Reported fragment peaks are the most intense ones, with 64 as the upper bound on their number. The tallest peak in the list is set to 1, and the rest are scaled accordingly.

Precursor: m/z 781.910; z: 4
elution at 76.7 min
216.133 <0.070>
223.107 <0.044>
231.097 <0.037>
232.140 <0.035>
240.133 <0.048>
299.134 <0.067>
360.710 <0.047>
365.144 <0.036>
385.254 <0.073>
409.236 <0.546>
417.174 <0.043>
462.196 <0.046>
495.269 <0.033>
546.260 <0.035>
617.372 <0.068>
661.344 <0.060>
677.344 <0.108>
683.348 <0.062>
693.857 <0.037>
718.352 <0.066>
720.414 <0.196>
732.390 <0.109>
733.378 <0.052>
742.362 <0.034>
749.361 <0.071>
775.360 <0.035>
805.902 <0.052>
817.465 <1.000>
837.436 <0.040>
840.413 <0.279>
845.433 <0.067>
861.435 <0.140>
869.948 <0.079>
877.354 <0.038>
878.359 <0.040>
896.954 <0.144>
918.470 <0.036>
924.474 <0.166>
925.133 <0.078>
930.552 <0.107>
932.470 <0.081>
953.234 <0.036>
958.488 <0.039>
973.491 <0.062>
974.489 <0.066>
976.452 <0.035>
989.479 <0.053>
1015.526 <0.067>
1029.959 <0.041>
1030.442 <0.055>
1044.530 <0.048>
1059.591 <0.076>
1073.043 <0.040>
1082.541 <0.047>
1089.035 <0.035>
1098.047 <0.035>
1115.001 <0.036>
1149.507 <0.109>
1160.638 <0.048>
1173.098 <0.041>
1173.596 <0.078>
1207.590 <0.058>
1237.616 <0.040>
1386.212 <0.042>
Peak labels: y3 385.25 | y6 720.41 | y6++ 360.71 | y7 817.47 | y7++ 409.24 | y8 930.55 | y9 1059.59 | y10 1160.64 | b2-H2O 240.13 | b9-H2O 924.47 | b19-H2O++ 973.49 | TE internal 231.10
Top hit: KEAAENSLVAYKAASDIAMTELPPTHPIR selected as M+1, strong
Modified residues: none | Theoretical neutral mass: 3122.6070 Da | Share of listed intensity explained: 43% | Protein: 14-3-3 protein epsilon (YWHAE, P62258) | Observed mass: 3123.611 Da (M+1 peak)

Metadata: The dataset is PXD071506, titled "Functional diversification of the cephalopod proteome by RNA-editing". Species in the dataset: Homo sapiens and Doryteuthis pealeii. Enzyme used for proteolysis: trypsin. Recorded with HCD fragmentation (instrument: Orbitrap Exploris 480).